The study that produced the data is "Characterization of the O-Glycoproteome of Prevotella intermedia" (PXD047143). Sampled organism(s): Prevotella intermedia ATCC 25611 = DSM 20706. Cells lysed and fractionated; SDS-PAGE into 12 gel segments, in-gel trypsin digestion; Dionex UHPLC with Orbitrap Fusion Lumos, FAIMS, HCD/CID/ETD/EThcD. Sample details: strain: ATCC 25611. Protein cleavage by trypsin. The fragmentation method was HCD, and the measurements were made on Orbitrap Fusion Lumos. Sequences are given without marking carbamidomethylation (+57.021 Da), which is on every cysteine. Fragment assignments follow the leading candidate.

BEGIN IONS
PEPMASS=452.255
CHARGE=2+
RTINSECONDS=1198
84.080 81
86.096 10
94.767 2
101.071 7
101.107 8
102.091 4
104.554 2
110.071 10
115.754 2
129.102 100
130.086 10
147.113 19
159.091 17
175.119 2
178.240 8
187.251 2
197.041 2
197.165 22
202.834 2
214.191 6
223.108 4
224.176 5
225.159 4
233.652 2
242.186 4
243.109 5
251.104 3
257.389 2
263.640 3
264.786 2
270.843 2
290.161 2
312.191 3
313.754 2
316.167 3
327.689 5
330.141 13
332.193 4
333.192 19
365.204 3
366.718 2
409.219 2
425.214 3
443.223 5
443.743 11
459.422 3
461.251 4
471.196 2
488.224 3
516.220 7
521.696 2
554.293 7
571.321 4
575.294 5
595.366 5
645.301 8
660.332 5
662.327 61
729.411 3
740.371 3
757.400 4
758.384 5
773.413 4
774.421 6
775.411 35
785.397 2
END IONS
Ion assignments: y1-18 129.102, immonium K-17 84.080, y5 662.327, y6 775.411, y2 333.192, y1 147.113, immonium W 159.091, int(SNQ) 330.141, parent-17(2+) 443.743, immonium L/I 86.096, y1-17 130.086, a1 101.107, y5-17 645.301, immonium Q 101.071, int(SNQW) 516.220, b5-17 554.293, a2 214.191, int(ISNQ) 443.223, b2-18 224.176, int(NQ) 243.109, y4 575.294, y6-17 758.384, b2-17 225.159, b2 242.186, b5 571.321, y3 461.251, b6 757.400, y2-17 316.167, b6-17 740.371, b3-17 312.191
Peptide candidates: {"KISNQWK": 0.99}
Neutral mass: 902.495 Da
Specificity: one end was not made by the enzyme
Stretches of unproven order: none